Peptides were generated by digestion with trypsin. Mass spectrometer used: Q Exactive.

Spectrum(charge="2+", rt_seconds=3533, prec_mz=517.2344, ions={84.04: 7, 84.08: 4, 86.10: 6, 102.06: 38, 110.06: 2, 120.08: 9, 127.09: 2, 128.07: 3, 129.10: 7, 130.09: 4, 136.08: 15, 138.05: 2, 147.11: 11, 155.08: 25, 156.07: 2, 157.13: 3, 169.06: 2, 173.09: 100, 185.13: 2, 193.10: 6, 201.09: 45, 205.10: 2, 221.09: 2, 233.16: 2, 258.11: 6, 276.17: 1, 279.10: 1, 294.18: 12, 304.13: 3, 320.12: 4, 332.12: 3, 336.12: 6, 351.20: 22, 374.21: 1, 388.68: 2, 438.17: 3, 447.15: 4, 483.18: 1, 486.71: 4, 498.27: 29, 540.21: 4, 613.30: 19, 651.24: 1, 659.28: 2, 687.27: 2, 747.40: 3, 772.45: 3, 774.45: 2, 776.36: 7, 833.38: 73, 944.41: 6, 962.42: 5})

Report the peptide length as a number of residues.
9 residues in total.

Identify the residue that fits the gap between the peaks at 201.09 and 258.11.
The separation is 57.02, consistent with glycine (G) at residue mass 57.02.

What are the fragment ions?
- 84.04: Imm-E-H2O
- 84.08: Imm-K-NH3
- 102.06: Imm-E
- 120.08: Imm-F
- 129.10: y1-H2O
- 130.09: y1-NH3
- 136.08: Imm-Y
- 147.11: y1
- 173.09: a2
- 193.10: int GY-CO
- 201.09: b2
- 205.10: int FG
- 221.09: int GY
- 258.11: b3
- 276.17: y2-H2O
- 279.10: int YD
- 294.18: y2
- 320.12: int DFG
- 336.12: int GYD
- 351.20: y3
- 388.68: y6²⁺
- 498.27: y4
- 613.30: y5
- 776.36: y6
- 833.38: y7
- 944.41: y8-H2O
- 962.42: y8

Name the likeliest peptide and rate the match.
AEGYDFGFK [almost certain]

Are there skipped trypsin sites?
None.

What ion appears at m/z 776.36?
The signal at m/z 776.36 corresponds to y6, namely the last 6 residues (YDFGFK), charge 1+.

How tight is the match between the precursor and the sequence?
Computed m/z 517.2349, giving -1.0 ppm error.